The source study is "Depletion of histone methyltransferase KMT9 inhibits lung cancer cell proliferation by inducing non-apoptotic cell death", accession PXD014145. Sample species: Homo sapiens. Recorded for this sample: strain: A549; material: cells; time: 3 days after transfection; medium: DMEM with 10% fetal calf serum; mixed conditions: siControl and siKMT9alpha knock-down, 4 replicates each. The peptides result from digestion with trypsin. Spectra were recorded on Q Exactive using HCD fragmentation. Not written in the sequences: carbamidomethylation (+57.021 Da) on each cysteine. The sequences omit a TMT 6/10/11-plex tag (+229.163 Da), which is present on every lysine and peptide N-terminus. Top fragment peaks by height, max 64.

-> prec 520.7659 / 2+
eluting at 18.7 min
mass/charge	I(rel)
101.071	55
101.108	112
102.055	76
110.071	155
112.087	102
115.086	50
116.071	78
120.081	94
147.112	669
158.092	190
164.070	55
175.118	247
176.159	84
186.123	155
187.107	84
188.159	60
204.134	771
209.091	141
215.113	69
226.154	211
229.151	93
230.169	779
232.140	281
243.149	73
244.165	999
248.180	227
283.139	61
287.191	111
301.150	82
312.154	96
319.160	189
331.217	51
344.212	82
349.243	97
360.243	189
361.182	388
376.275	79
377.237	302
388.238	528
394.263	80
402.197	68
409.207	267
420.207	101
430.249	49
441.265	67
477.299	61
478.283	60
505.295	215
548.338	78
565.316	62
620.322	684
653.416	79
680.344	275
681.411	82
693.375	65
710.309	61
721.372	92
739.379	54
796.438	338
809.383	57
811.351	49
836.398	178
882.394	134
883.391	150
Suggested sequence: TFSDEGR
How sure: 99%
Chemical formula: C41[13C]4H70N11[15N]O16; Theoretical neutral mass: 1039.5137 Da; Matched intensity: 24%; Protein match: Zinc finger and BTB domain-containing protein 14 (ZBTB14, O43829); Protein positions: 285-291; Protein's organism: Homo sapiens; Measured neutral mass: 1039.517 Da; Order taken from the database: none
Ion assignments: 175.118 (y1 +R) | 232.140 (y2 +G) | 361.182 (y3 +E) | 710.309 (y6 +FSD) | 331.217 (b1 +T) | 478.283 (b2 +F) | 565.316 (b3 +S) | 680.344 (b4 +D) | 809.383 (b5 +E) | 158.092 (y1-NH3) | 215.113 (y2-NH3) | 102.055 (imm(E)) | 112.087 (imm(R-NH3)) | 120.081 (imm(F)) | 230.169 (cleaved tag)